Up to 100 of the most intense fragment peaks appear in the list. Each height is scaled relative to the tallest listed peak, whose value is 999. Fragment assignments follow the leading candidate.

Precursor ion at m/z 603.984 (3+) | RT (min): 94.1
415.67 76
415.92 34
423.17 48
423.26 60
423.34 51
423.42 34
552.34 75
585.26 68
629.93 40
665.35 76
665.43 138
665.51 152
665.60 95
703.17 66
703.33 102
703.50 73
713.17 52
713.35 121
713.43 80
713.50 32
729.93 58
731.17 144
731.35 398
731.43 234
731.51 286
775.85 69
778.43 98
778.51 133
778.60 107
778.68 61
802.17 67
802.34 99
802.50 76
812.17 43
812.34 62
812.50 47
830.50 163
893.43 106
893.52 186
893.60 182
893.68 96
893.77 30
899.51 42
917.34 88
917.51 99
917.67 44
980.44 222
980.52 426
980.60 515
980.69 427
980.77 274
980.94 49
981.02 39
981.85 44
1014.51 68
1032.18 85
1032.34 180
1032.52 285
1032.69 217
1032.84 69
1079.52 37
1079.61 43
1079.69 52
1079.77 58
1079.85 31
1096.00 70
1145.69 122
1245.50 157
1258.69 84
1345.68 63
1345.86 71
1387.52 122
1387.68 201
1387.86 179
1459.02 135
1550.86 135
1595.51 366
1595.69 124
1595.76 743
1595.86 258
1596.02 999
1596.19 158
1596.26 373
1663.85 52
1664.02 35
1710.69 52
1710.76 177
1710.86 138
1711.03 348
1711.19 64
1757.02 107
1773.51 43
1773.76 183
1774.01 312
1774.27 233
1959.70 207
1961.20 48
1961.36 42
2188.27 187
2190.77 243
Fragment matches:
mz,ion
423.26,y3
552.34,y4
665.51,y5
778.51,y6
893.52,y7
980.60,y8
1079.77,y9
1345.86,y11
1459.02,y12
729.93,y12++
1596.02,y13
1711.03,y14
731.35,b6
830.50,b7
415.67,b7++
917.51,b8
1032.52,b9
1145.69,b10
1258.69,b11
629.93,b11++
1387.68,b12
1550.86,b13
775.85,b13++
1663.85,b14
713.35,b6-H2O
812.50,b7-H2O
899.51,b8-H2O
1014.51,b9-H2O
703.33,a6
Putative peptide: VDHIEHVSDLLEYLK (confidence 99%)
Modified residues: none
Chemical formula: C82H128N20O26
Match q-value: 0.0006
Neutral mass: 1808.930 Da
Residues whose order the peaks leave open: E5-H6

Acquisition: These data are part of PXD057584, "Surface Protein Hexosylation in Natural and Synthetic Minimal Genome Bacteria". Species listed for the study: Mycoplasmoides genitalium G37 and Mycoplasma mycoides subsp. capri str. GM12. The sample: strain: JCVI-Syn3A; material: membrane-enriched cell fraction; genotype: synthetic minimal genome; medium: SP4 medium with 3 mg/mL maltose; time: stationary phase; extract: trypsin/Lys-C digest, C18 cleanup. Enzyme: trypsin. Instrument used: LTQ Orbitrap Velos Pro. Fragment m/z values are accurate only to about 0.5.